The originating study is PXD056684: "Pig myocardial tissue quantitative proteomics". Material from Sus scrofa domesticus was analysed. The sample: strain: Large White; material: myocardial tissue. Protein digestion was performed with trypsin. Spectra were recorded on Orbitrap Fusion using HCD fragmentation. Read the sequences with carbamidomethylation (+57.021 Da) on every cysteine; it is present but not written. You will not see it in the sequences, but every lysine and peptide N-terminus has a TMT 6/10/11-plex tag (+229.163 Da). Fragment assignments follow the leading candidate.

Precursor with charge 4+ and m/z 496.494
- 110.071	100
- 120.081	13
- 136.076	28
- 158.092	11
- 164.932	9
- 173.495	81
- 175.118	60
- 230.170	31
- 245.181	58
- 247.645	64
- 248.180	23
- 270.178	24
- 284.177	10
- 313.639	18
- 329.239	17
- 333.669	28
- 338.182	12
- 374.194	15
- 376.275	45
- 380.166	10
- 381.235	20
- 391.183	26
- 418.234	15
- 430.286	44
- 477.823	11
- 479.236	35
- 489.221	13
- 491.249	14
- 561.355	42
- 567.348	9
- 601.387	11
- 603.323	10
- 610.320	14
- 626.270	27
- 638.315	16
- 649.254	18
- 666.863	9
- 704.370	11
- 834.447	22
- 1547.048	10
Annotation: 175.118 y1; 247.645 y3++; 333.669 y5++; 391.183 y6++; 329.239 b1; 430.286 b2; 567.348 b3; 284.177 b3++; 158.092 y1-NH3; 418.234 b6-H2O++; 110.071 Imm-H; 136.076 Imm-Y; 230.170 whole tag
Possible identities:
1. VTHTGQAYDDGDYRR	0.99
Formula: C81[13C]4H128N25[15N]O29; Intensity explained: 43%; Backbone bonds with an ion: 7 of 14; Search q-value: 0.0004; Protein match: NADH dehydrogenase [ubiquinone] iron-sulfur protein 6, mitochondrial (NDUFS6, A0A4X1THU2); Protein positions: 38-52; Species: Sus scrofa; Precursor neutral mass: 1981.947 Da; Order not shown by the fragments: T4-D9, G11-D12, Y13-R14